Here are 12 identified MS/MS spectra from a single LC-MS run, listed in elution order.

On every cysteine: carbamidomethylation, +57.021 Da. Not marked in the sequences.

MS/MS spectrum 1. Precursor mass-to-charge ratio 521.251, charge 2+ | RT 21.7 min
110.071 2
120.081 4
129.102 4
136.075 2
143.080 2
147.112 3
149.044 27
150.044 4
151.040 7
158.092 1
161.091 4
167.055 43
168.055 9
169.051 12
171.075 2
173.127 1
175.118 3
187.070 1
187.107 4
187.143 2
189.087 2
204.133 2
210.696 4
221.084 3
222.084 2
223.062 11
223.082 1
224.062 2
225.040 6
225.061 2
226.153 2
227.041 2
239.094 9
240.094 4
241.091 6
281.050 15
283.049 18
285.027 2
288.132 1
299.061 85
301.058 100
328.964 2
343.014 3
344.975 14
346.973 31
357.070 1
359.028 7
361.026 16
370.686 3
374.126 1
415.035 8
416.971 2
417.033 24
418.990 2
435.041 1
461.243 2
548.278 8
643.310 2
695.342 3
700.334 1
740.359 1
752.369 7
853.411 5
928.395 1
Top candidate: TSTGFSTGGAR [fairly high, 90%]
Modifications: none | Elemental formula: C42H68N14O17
Peaks accounted for: 120.081 Imm-F | 158.092 y1-NH3 | 161.091 a2 | 171.075 b2-H2O | 175.118 y1 | 189.087 b2 | 461.243 y5 | 548.278 y6 | 695.342 y7 | 752.369 y8 | 853.411 y9

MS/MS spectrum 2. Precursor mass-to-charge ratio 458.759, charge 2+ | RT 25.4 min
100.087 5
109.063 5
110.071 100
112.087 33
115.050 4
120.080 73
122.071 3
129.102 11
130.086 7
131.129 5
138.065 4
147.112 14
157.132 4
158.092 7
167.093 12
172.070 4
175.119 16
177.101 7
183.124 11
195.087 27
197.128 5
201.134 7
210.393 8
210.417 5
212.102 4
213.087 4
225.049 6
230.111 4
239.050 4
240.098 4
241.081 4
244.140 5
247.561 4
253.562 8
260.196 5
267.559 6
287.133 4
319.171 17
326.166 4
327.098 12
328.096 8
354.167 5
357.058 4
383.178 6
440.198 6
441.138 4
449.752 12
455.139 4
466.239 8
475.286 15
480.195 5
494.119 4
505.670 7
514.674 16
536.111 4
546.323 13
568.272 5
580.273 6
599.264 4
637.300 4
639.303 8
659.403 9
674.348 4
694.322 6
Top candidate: QELASGALK [high, 99%]
Modifications: none | Elemental formula: C39H69N11O14
Peaks accounted for: 129.102 y1-H2O | 130.086 y1-NH3 | 147.112 y1 | 230.111 a2 | 240.098 b2-H2O | 241.081 b2-NH3 | 260.196 y2 | 354.167 b3-NH3 | 449.752 parent-H2O²⁺ | 475.286 y5 | 546.323 y6 | 568.272 b6-H2O | 639.303 b7-H2O | 659.403 y7

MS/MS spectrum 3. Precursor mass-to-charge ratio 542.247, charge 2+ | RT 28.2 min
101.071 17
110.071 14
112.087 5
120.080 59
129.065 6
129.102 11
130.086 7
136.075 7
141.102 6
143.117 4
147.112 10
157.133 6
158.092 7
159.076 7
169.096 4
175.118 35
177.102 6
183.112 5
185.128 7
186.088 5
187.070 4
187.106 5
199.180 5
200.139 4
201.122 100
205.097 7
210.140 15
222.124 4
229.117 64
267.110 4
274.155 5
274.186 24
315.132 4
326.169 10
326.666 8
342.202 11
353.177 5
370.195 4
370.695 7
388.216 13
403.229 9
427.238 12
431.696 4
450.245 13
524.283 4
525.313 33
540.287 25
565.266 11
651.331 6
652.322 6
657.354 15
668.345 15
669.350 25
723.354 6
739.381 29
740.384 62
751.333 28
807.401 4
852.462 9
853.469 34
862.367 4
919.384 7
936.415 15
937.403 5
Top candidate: FGQGEDFQR [high, 99%]
Modifications: none | Elemental formula: C47H66N14O16
Peaks accounted for: 101.071 Imm-Q | 112.087 Imm-R-NH3 | 120.080 Imm-F | 158.092 y1-NH3 | 175.118 y1 | 177.102 a2 | 205.097 b2 | 450.245 y3 | 565.266 y4 | 751.333 y6 | 862.367 y7-NH3 | 919.384 y8-NH3 | 936.415 y8
Looks chimeric with: DLLAQHEVR (2+, m/z 540.79): 229.117 b2 | 274.186 y2 | 342.202 b3 | 403.229 y3 | 540.287 y4 | 668.345 y5 | 739.381 y6 | 807.401 b7 | 852.462 y7

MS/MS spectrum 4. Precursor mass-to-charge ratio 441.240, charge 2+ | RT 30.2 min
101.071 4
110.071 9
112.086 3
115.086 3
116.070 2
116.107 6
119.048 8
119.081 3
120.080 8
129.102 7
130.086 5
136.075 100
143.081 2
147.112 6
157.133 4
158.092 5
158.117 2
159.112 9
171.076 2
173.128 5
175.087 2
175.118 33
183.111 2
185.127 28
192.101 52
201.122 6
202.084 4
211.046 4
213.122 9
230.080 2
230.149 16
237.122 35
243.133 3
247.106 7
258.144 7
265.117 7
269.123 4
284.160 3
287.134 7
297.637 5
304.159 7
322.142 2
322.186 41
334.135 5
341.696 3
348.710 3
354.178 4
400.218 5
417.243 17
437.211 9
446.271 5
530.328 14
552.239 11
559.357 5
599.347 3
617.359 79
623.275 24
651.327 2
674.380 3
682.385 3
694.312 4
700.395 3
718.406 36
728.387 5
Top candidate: YTSLIER [high, 99%]
Modifications: none | Elemental formula: C39H64N10O13
Peaks accounted for: 112.086 Imm-R-NH3 | 136.075 Imm-Y | 158.092 y1-NH3 | 173.128 internal-SL-CO | 175.118 y1 | 183.111 internal-SL-H2O | 201.122 internal-SL | 237.122 a2 | 243.133 internal-IE | 247.106 b2-H2O | 265.117 b2 | 287.134 y2-NH3 | 304.159 y2 | 334.135 b3-H2O | 400.218 y3-NH3 | 417.243 y3 | 530.328 y4 | 599.347 y5-H2O | 617.359 y5 | 700.395 y6-H2O | 718.406 y6

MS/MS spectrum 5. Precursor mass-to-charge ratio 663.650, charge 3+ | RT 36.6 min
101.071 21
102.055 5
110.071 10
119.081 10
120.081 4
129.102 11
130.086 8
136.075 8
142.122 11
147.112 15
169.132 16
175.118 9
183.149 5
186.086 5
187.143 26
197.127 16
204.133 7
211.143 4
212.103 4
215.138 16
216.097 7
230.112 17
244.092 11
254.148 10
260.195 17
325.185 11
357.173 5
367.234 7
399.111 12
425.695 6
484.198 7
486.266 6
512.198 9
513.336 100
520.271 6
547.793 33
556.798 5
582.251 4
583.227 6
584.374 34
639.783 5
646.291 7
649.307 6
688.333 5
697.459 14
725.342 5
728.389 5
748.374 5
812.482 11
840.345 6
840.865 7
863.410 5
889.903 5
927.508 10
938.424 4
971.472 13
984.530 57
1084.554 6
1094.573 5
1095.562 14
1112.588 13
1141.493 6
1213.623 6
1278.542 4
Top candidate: LPVNTWHDYDVETNTGK [fairly high, 90%]
Modifications: none | Elemental formula: C88H129N23O30
Peaks accounted for: 102.055 Imm-E | 110.071 Imm-H | 129.102 y1-H2O | 130.086 y1-NH3 | 136.075 Imm-Y | 147.112 y1 | 183.149 a2 | 204.133 y2 | 211.143 b2 | 520.271 y5 | 639.783 y11²⁺ | 649.307 y6 | 748.374 y7 | 863.410 y8 | 889.903 y15²⁺ | 938.424 y16²⁺ | 1141.493 y10 | 1278.542 y11
Looks chimeric with: ITQGDDLAPGVLK (2+, m/z 663.87): 215.138 b2 | 260.195 y2 | 513.336 y5 | 584.374 y6 | 697.459 y7 | 812.482 y8 | 927.508 y9 | 984.530 y10 | 1112.588 y11

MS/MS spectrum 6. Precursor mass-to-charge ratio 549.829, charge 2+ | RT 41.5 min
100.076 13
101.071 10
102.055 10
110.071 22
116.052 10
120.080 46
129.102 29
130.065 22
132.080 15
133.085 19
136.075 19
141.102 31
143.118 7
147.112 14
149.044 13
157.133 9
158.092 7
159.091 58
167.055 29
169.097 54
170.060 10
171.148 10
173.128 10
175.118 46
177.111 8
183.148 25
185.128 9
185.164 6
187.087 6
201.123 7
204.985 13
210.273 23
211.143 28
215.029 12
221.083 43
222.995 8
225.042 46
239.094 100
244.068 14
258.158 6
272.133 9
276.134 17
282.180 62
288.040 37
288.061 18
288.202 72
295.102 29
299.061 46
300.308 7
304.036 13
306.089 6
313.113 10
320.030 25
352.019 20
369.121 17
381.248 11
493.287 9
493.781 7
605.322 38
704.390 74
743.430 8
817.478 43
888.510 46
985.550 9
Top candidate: LPAIVTTDLR [high, 99%]
Modifications: none | Elemental formula: C49H87N13O15
Peaks accounted for: 158.092 y1-NH3 | 175.118 y1 | 183.148 a2 | 211.143 b2 | 282.180 b3 | 288.202 y2 | 381.248 internal-PAIV | 493.287 y9²⁺ | 605.322 y5 | 704.390 y6 | 817.478 y7 | 888.510 y8

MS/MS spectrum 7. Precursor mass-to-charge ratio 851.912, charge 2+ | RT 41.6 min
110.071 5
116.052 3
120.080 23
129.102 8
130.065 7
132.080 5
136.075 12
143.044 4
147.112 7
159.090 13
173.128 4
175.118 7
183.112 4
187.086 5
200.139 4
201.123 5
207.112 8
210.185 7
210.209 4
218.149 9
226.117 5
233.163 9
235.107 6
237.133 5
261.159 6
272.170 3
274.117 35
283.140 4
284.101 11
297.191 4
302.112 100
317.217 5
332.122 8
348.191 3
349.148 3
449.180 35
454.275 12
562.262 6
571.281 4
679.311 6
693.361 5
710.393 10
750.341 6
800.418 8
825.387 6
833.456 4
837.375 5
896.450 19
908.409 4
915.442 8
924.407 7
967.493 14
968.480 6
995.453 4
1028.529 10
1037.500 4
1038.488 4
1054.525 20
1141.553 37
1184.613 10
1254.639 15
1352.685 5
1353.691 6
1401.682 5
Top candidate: DWFLSSAADQQHVAK [high, 99%]
Modifications: none | Elemental formula: C76H111N21O24
Peaks accounted for: 110.071 Imm-H | 120.080 Imm-F | 129.102 y1-H2O | 147.112 y1 | 159.090 Imm-W | 200.139 y2-H2O | 201.123 y2-NH3 | 218.149 y2 | 233.163 internal-FL-CO | 237.133 internal-HV | 261.159 internal-FL | 274.117 a2 | 284.101 b2-H2O | 302.112 b2 | 317.217 y3 | 348.191 internal-FLS | 449.180 b3 | 454.275 y4 | 562.262 b4 | 571.281 y11²⁺ | 693.361 y6-NH3 | 710.393 y6 | 896.450 y8 | 967.493 y9 | 1037.500 y10-NH3 | 1054.525 y10 | 1141.553 y11 | 1254.639 y12

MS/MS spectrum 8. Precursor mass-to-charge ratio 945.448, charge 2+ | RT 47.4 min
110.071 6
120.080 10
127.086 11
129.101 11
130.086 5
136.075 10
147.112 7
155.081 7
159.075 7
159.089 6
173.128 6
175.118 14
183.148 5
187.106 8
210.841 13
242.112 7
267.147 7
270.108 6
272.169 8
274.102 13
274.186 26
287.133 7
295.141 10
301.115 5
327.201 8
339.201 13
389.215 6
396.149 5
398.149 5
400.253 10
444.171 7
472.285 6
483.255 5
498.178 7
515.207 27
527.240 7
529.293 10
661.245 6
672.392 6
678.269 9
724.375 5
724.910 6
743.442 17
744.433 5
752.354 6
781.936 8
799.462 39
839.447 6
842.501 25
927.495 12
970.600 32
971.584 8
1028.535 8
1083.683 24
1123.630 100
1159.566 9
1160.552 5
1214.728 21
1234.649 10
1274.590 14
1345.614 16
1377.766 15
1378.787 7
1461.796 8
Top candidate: SADASLADMNDPSLLDVR [high, 99%]
Modifications: none | Elemental formula: C77H128N22O31S
Peaks accounted for: 159.075 b2 | 175.118 y1 | 274.102 b3 | 274.186 y2 | 389.215 y3 | 527.240 b6-H2O | 799.462 y7 | 1028.535 y9 | 1159.566 y10 | 1274.590 y11

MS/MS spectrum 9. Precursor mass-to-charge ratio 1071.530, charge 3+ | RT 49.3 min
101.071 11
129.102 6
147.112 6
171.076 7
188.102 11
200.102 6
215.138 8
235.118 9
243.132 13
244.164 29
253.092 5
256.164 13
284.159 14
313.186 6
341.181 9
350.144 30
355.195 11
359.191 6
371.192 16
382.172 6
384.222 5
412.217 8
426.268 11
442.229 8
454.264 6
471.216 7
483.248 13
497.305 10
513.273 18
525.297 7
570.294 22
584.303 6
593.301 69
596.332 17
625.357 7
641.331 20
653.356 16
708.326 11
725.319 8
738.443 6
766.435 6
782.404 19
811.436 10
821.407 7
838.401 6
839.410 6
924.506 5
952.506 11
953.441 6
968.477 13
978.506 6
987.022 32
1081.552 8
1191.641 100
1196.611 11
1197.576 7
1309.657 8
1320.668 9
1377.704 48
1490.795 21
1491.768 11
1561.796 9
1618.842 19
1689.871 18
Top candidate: IEQAAAVENDKDLYQSQLDIFLDPHDPK [high, 99%]
Modifications: none | Elemental formula: C142H218N36O49
Peaks accounted for: 101.071 Imm-Q | 129.102 y1-H2O | 147.112 y1 | 215.138 a2 | 243.132 b2 | 244.164 y2 | 313.186 internal-AAAV | 341.181 y3-H2O | 350.144 internal-DPH | 359.191 y3 | 371.192 b3 | 442.229 b4 | 513.273 b5 | 584.303 b6 | 593.301 y5 | 708.326 y6 | 821.407 y7 | 968.477 y8 | 1081.552 y9 | 1196.611 y10 | 1309.657 y11

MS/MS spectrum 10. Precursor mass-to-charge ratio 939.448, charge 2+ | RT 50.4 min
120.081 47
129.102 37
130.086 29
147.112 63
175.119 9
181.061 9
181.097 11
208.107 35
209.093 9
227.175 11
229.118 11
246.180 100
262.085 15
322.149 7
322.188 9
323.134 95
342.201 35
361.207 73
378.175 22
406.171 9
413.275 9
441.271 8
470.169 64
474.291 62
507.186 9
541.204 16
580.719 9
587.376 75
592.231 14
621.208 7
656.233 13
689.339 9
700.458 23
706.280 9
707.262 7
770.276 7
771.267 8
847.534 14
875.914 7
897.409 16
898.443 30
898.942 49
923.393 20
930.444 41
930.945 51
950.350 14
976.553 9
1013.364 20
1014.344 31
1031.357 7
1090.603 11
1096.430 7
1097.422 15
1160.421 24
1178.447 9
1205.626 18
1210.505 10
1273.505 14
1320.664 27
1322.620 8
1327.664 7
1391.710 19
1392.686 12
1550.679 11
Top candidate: QPNM(ox)ADDNEFILLDVK [high, 99%]
Modifications: oxidation on M4 | Elemental formula: C81H128N20O29S
Peaks accounted for: 120.081 Imm-F | 129.102 y1-H2O | 130.086 y1-NH3 | 147.112 y1 | 208.107 b2-H2O | 209.093 b2-NH3 | 227.175 internal-IL | 229.118 internal-LD | 246.180 y2 | 262.085 internal-NM(ox) | 322.149 b3-H2O | 323.134 b3-NH3 | 342.201 internal-LLD | 361.207 y3 | 441.271 internal-LLDV | 470.169 b4-NH3 | 474.291 y4 | 541.204 b5-NH3 | 587.376 y5 | 656.233 b6-NH3 | 700.458 y6 | 770.276 b7-H2O | 771.267 b7-NH3 | 847.534 y7 | 930.444 parent-H2O²⁺ | 930.945 parent-NH3²⁺ | 976.553 y8 | 1013.364 b9-H2O | 1014.344 b9-NH3 | 1031.357 b9 | 1090.603 y9 | 1160.421 b10-H2O | 1178.447 b10 | 1205.626 y10 | 1273.505 b11-H2O | 1320.664 y11 | 1391.710 y12

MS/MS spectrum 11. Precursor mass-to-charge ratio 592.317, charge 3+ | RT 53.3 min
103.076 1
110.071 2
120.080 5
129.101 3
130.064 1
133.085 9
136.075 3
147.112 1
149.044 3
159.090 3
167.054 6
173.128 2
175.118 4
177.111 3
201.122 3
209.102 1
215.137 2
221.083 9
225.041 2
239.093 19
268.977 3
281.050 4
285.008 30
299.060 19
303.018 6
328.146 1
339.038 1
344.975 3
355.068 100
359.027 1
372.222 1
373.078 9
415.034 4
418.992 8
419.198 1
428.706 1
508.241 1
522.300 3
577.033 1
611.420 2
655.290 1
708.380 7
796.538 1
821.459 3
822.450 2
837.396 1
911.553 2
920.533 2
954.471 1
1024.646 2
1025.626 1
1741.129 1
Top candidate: AHELGM(ox)VTVLWAYLR [fairly high, 90%]
Modifications: oxidation on M6 | Elemental formula: C82H127N21O21S
Peaks accounted for: 110.071 Imm-H | 136.075 Imm-Y | 159.090 Imm-W | 175.118 y1 | 209.102 b2 | 328.146 b6²⁺ | 419.198 b8-H2O²⁺ | 522.300 y4 | 655.290 b6 | 708.380 y5 | 821.459 y6 | 837.396 b8-H2O | 920.533 y7 | 954.471 b9

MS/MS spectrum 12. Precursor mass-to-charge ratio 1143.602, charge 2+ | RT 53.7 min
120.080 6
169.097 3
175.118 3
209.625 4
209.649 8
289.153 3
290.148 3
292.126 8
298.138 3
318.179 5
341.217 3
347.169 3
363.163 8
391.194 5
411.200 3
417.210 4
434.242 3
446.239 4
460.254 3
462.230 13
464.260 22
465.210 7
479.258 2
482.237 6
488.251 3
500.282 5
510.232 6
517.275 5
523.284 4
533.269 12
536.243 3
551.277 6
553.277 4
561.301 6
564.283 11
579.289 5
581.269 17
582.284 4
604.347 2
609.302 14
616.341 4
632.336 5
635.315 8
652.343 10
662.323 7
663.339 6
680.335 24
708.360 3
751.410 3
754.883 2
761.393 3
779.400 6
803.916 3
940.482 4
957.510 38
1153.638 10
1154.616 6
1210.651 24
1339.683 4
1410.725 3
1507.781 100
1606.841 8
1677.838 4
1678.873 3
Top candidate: VAFAGYAVPAEGPVPPAIDFAAR [high, 99%]
Modifications: none | Elemental formula: C108H160N26O29
Peaks accounted for: 120.080 Imm-F | 169.097 internal-PA | 175.118 y1 | 290.148 internal-AFA | 292.126 internal-AGY | 298.138 internal-PAE | 318.179 b3 | 347.169 internal-AFAG | 363.163 internal-AGYA | 391.194 internal-GYAV | 446.239 b5 | 464.260 y4 | 551.277 internal-PAEGPV | 579.289 y5 | 609.302 b6 | 652.343 a7 | 662.323 b7-H2O | 680.335 b7 | 751.410 a8 | 761.393 b8-H2O | 779.400 b8 | 803.916 y16²⁺ | 940.482 y9-NH3 | 957.510 y9 | 1153.638 y11 | 1210.651 y12 | 1339.683 y13 | 1410.725 y14 | 1507.781 y15 | 1606.841 y16

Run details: Proteolytic enzyme: trypsin. Mass spectrometer: Q Exactive HF-X.